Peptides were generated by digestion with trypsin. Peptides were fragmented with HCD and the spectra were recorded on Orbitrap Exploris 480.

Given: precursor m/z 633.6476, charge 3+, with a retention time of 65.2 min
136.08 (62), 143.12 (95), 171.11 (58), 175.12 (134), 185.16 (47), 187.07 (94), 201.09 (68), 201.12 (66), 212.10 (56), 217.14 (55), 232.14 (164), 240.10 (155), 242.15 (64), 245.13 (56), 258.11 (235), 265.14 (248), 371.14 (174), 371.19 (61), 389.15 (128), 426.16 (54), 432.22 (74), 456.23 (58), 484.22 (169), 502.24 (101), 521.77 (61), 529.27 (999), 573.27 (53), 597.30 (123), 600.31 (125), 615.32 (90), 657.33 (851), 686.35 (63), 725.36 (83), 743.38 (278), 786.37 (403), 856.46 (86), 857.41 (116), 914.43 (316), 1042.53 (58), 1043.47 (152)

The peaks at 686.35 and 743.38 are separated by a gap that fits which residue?
The spacing of 57.03 matches glycine (G), whose residue mass is 57.02.

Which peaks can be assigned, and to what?
y1+ +R = 175.12, y2+ +G = 232.14, y4+ +AE = 432.22, y5+ +P = 529.27, y5++ = 265.14, y6+ +A = 600.31, y7+ +G = 657.33, y8+ +E = 786.37, y9+ +A = 857.41, y10+ +G = 914.43, y11+ +E = 1043.47, b2+ +EQ = 258.11, b3+ +M = 389.15, b4+ +I = 502.24, b5+ +L = 615.32, b6+ +A = 686.35, b7+ +G = 743.38, b8+ +I = 856.46, b10+ +EG = 1042.53, b2-H2O+ = 240.10, b3-H2O+ = 371.14, b4-H2O+ = 484.22, b5-H2O+ = 597.30, b7-H2O+ = 725.36, int GI-CO = 143.12, int GI = 171.11, int EG = 187.07, int AE = 201.09, int MI-CO = 217.14, int LAG = 242.15, int MI = 245.13, int AGIE = 371.19

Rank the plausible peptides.
EQMILAGIEGAEGAPAEGR - firm, 99%

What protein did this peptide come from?
Iron-regulated ABC transporter membrane component SufB (Pden_3964, A1B936), residues 132 to 150.